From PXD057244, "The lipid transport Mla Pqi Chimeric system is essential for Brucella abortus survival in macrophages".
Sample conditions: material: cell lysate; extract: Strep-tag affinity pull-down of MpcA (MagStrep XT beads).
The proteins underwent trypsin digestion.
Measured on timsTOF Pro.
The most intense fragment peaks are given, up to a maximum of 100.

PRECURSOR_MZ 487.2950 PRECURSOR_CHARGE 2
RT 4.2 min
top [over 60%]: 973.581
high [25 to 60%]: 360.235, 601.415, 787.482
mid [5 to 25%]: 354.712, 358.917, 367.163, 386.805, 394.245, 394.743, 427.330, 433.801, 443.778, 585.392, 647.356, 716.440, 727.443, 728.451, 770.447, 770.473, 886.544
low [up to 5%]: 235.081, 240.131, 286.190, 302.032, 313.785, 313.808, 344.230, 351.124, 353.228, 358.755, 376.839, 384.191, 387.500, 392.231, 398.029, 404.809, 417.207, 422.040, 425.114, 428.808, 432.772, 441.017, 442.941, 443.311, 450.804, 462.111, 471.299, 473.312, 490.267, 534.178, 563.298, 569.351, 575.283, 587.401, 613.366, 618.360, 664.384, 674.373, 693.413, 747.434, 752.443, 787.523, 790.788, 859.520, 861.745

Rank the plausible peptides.
SVADLKGKR
Reliability: secure

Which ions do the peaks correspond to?
y3	360.235
y5	601.415
y6	716.440
y7	787.482
y7++	394.245
y8	886.544
y8++	443.778
y2-NH3	286.190
y4-NH3	471.299
y7-NH3	770.447
b3-H2O	240.131
p	973.581
y7++ M+1	394.743

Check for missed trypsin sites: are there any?
2, on the C-terminal side of K6 and K8.

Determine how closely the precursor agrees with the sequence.
m/z calculated: 487.2931. Resulting error: +3.9 ppm.